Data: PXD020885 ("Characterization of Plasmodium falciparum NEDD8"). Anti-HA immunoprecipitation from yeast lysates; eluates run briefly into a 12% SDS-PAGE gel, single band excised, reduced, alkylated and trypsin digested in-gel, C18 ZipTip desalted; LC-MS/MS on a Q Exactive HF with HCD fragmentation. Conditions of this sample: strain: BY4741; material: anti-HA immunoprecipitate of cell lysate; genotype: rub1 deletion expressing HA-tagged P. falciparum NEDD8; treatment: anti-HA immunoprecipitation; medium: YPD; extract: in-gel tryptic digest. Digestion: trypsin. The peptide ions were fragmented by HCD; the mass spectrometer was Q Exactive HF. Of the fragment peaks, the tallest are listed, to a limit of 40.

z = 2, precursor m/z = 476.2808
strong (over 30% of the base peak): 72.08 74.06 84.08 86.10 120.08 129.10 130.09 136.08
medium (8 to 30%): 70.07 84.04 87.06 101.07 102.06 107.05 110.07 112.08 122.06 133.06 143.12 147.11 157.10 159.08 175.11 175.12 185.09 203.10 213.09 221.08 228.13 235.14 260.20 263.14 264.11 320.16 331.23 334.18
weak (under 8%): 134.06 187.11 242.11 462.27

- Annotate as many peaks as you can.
  72.08,imm. V
74.06,a1
84.08,imm. K-NH3
86.10,imm. L/I
129.10,y1-H2O
130.09,y1-NH3
136.08,imm. Y
147.11,y1
157.10,internal GV
159.08,internal TG
175.11,a2
185.09,b2-H2O
203.10,b2
235.14,internal VY-CO
242.11,b3-H2O
260.20,y2
263.14,internal VY
320.16,internal GVY
331.23,y3
334.18,internal YVA

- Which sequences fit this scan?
  TTGVYVALK
Chance of being right: 0.99

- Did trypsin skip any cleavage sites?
  Zero.

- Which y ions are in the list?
  y1, y2 and y3.

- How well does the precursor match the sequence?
  The theoretical m/z is 476.2791, which gives an error of +3.5 ppm.

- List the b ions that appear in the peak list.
  b2.